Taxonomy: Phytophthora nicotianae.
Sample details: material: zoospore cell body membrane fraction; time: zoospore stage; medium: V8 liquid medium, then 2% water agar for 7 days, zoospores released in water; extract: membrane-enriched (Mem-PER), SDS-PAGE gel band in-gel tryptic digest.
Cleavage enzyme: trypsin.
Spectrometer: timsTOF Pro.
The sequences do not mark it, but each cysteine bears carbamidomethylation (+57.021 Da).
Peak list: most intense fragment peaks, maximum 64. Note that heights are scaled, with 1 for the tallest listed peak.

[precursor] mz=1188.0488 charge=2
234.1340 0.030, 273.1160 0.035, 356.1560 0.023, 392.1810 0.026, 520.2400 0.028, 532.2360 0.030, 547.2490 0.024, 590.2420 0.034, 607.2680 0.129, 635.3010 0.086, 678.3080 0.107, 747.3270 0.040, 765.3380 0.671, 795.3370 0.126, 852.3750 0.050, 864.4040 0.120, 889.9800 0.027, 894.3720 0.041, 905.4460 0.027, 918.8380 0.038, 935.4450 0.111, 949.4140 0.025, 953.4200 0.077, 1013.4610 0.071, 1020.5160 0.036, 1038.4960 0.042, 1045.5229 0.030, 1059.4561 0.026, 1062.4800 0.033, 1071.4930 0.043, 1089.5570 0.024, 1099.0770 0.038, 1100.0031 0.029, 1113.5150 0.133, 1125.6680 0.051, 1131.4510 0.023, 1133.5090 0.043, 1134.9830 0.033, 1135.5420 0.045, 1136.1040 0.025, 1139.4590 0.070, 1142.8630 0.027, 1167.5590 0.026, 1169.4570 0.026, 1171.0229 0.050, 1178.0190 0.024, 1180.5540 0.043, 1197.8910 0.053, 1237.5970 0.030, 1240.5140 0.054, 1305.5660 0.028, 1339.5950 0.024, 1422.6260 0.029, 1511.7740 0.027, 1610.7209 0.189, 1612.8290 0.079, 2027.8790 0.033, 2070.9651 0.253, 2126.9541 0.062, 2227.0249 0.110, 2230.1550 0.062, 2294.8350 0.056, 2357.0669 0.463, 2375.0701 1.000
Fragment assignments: y4 392.1810, y5 520.2400, y6 607.2680, y7 678.3080, y8 765.3380, y9 864.4040, y10 935.4450, y12 1135.5420, b6 635.3010, b7 795.3370, b9 953.4200, b11 1139.4590, b12 1240.5140, b13 1339.5950, b16 1610.7209, y6-NH3 590.2420, y8-H2O 747.3270, b14-H2O 1422.6260, precursor 2375.0701
Best candidate: TYADALCGTGETVTAVSASQGTTN
ID confidence: almost certain, 99%
Chemical formula: C96H155N27O41S; Error: +9.9 ppm; Cleavage: one end was not made by the enzyme; Residues whose order the peaks leave open: T1-L6, G8-T9, G10-E11, G21-N24